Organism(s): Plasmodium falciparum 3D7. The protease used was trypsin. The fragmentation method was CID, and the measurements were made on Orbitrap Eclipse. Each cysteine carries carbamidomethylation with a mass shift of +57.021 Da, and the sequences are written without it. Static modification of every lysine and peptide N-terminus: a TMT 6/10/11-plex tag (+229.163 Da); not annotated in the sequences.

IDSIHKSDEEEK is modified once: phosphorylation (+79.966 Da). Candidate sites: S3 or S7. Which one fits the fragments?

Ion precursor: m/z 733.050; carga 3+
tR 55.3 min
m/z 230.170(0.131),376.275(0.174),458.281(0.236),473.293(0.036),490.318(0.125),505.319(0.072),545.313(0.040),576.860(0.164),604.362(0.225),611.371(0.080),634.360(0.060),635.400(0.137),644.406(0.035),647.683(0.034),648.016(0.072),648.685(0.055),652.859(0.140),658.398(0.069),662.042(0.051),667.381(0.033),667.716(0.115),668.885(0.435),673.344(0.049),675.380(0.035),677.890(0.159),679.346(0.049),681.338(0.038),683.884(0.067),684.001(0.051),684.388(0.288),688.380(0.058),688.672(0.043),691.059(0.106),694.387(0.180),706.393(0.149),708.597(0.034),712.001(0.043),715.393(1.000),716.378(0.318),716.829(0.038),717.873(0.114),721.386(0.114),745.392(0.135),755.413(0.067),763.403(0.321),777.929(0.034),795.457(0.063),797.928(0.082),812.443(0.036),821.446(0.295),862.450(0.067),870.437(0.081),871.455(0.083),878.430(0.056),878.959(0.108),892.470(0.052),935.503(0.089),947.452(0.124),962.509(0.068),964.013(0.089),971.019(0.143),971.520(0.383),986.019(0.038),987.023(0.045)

Site assignment: S7 (IDSIHKS(ph)DEEEK). Ion(s) b6++ at 576.860, b4+ at 658.398 and b5+ at 795.457: match for S7, no match for S3.

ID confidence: 99%
Marked peaks:
230.170 → whole tag
376.275 → y1+
458.281 → b2+
505.319 → y2+
545.313 → b3+
576.860 → b6++
611.371 → b7-H3PO4++
634.360 → y3+
652.859 → y7-H3PO4++
658.398 → b4+
668.885 → b8-H3PO4++
717.873 → b8++
721.386 → y8-H3PO4++
745.392 → y4-H2O+
763.403 → y4+
777.929 → y9-H3PO4++
795.457 → b5+
797.928 → b10-H3PO4++
821.446 → y10-H3PO4++
862.450 → b11-H3PO4++
870.437 → y10++
878.430 → y5+
878.959 → y11-H3PO4++
947.452 → y6-H3PO4+